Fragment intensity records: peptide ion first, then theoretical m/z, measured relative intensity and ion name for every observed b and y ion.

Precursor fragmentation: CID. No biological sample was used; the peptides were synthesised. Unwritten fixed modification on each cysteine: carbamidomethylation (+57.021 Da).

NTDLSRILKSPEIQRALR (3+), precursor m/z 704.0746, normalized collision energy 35
216.098;4.9% b2
258.174;1.8% y4++
288.203;2.4% y2
322.204;2.1% y5++
331.125;3.9% b3
344.175;0.9% b6++
359.240;8.5% y3
378.746;57.6% y6++
400.717;2.0% b7++
443.267;3.6% y7++
444.209;3.6% b4
457.259;2.4% b8++
491.793;35.4% y8++
515.341;3.2% y4
521.306;2.9% b9++
531.241;3.2% b5
535.309;35.4% y9++
564.822;19.2% b10++
599.357;24.4% y10++
613.349;40.7% b11++
643.400;11.1% y5
655.899;21.2% y11++
677.870;25.4% b12++
687.342;30.1% b6
712.441;20.0% y12++
734.412;3.2% b13++
756.484;9.0% y6
790.491;3.7% y13++
798.441;4.5% b14++
800.426;13.6% b7
876.492;15.6% b15++
885.526;11.6% y7
890.549;5.7% y15++
912.010;14.1% b16++
913.510;30.9% b8
948.063;10.3% y16++
968.552;100.0% b17++
982.579;16.4% y8
998.587;1.5% y17++
1041.605;25.2% b9
1069.611;3.6% y9
1128.637;4.8% b10
1197.706;1.2% y10
1225.690;0.8% b11
1310.790;0.8% y11
1354.733;14.7% b12
1423.874;0.3% y12
1467.817;0.7% b13
1579.975;0.2% y13
1595.875;0.4% b14
1823.013;0.1% b16

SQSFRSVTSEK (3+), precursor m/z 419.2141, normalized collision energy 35
147.113;0.5% y1
182.097;0.2% y3++
216.098;10.3% b2
232.621;0.5% y4++
276.155;0.1% y2
282.155;0.1% y5++
303.130;1.4% b3
303.653;1.4% b5++
325.671;0.1% y6++
347.169;0.5% b6++
363.187;0.7% y3
396.704;3.3% b7++
403.722;1.3% y7++
447.227;0.2% b8++
450.198;0.1% b4
464.235;7.0% y4
477.256;7.1% y8++
490.743;0.3% b9++
520.772;100.0% y9++
555.265;0.7% b10++
563.304;0.6% y5
584.801;1.9% y10++
606.299;0.2% b5
650.336;0.8% y6
693.331;0.2% b6
792.400;0.3% b7
893.448;0.1% b8
980.480;0.1% b9

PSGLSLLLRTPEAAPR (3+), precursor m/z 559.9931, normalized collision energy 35
175.119;0.2% y1
185.092;3.8% b2
242.114;4.2% b3
272.148;0.4% y5++
272.172;0.4% y2
320.674;3.4% y6++
343.209;0.9% y3
355.198;6.1% b4
371.198;0.7% y7++
414.246;7.3% y4
442.230;2.2% b5
449.249;9.5% y8++
469.295;7.3% b9++
505.791;18.2% y9++
519.819;8.4% b10++
543.289;2.3% y5
555.314;0.1% b6
568.345;0.4% b11++
618.875;14.1% y11++
632.867;4.6% b12++
640.341;9.9% y6
662.391;67.1% y12++
668.385;3.4% b13++
668.398;3.4% b7
703.904;1.0% b14++
718.933;8.9% y13++
741.389;4.7% y7
747.444;94.7% y14++
781.482;3.6% b8
790.960;100.0% y15++
897.490;0.1% y8
937.583;0.6% b9
1010.574;0.1% y9
1038.631;1.6% b10
1406.800;0.1% b14

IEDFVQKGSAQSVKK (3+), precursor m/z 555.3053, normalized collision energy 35
231.158;0.1% y4++
243.134;11.1% b2
275.208;0.7% y2
295.187;0.2% y5++
330.706;0.5% y6++
358.161;4.5% b3
374.222;0.9% y7++
374.276;0.9% y3
402.732;1.3% y8++
430.729;0.2% b7++
459.240;0.3% b8++
461.308;2.3% y4
466.780;3.1% y9++
502.756;0.8% b9++
505.229;1.7% b4
530.809;6.1% y10++
538.275;0.5% b10++
580.343;8.6% y11++
589.367;2.0% y5
602.304;0.4% b11++
604.298;1.5% b5
645.820;1.8% b12++
653.878;21.8% y12++
660.404;1.7% y6
695.354;0.5% b13++
711.391;100.0% y13++
732.356;1.3% b6
747.436;1.5% y7
759.402;1.3% b14++
775.912;31.9% y14++
804.457;4.3% y8
860.451;0.3% b7
917.473;0.2% b8
932.552;1.0% y9
1004.505;0.5% b9
1060.611;0.2% y10
1075.542;0.2% b10
1159.679;0.1% y11
1203.600;0.1% b11
1290.632;0.1% b12
1389.701;0.4% b13

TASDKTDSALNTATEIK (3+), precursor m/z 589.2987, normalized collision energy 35
173.092;7.1% b2
195.123;0.2% y3++
252.127;1.7% b5++
260.124;15.4% b3
260.197;15.4% y2
281.166;0.9% y5++
360.164;6.4% b7++
375.151;5.9% b4
388.711;13.1% y7++
389.239;13.1% y3
403.680;1.4% b8++
439.199;18.0% b9++
445.253;15.3% y8++
490.287;23.8% y4
495.741;72.9% b10++
503.246;8.4% b5
524.288;10.1% y10++
552.762;40.0% b11++
561.324;46.0% y5
581.801;9.3% y11++
603.286;32.2% b12++
632.325;9.6% y12++
638.804;11.7% b13++
662.372;31.1% y6
689.328;5.2% b14++
719.321;5.6% b7
753.850;18.3% b15++
753.886;18.3% y14++
776.415;99.1% y7
797.402;100.0% y15++
806.353;6.7% b8
810.392;39.4% b16++
832.921;7.1% y16++
877.390;47.4% b9
889.499;8.8% y8
960.536;3.1% y9
990.474;16.4% b10
1047.568;2.2% y10
1104.517;3.1% b11
1276.602;0.5% b13

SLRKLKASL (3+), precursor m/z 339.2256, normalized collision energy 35
132.102;13.1% y1
179.116;0.5% b3++
201.123;5.8% b2
219.134;3.7% y2
243.163;5.1% b4++
266.179;5.4% y5++
299.705;9.5% b5++
330.226;6.6% y6++
357.224;3.2% b3
363.753;11.9% b6++
399.271;32.1% b7++
408.277;22.0% y7++
418.266;7.9% y4
442.787;100.0% b8++
464.819;10.2% y8++
485.319;8.1% b4
531.350;4.8% y5
598.404;1.4% b5
659.445;0.5% y6
726.498;0.3% b6
797.536;0.1% b7

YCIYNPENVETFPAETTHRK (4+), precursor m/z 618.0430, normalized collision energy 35
181.112;0.3% y4+++
271.164;0.4% y4++
281.487;0.1% y7+++
303.214;0.5% y2
321.688;0.3% y5++
324.101;2.9% b2
362.861;0.3% y9+++
386.209;0.6% y6++
396.544;0.4% y10+++
421.728;0.5% y7++
437.185;5.1% b3
439.558;2.0% y11+++
440.273;2.8% y3
472.581;4.4% y12+++
510.595;17.2% y13+++
541.320;1.2% y4
543.788;5.9% y9++
553.609;2.8% y14+++
585.960;37.8% y15+++
594.312;16.6% y10++
600.249;18.7% b4
642.368;1.1% y5
658.833;36.1% y11++
678.329;1.3% y17+++
708.367;28.5% y12++
714.292;30.1% b5
765.389;100.0% y13++
769.367;0.9% y19+++
771.411;0.7% y6
811.344;3.7% b6
829.910;3.4% y14++
842.448;0.8% y7
878.437;3.2% y15++
935.458;0.2% y16++
939.501;0.4% y8
940.387;5.9% b7
1016.990;0.1% y17++
1054.430;4.6% b8
1073.532;0.1% y18++
1083.975;0.1% b18++
1086.569;0.2% y9
1153.498;0.7% b9
1153.547;0.7% y19++
1187.617;0.1% y10
1282.541;0.1% b10
1383.589;0.1% b11

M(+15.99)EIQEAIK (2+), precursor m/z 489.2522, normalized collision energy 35
147.113;9.6% y1
230.642;0.1% y4++
260.197;14.5% y2
277.085;33.7% b2
294.671;0.6% y5++
331.234;13.2% y3
351.213;2.4% y6++
390.169;40.9% b3
415.735;0.4% y7++
460.277;23.4% y4
518.228;5.4% b4
588.335;82.1% y5
647.271;5.9% b5
701.419;100.0% y6
718.308;7.9% b6
830.462;9.3% y7
831.392;23.7% b7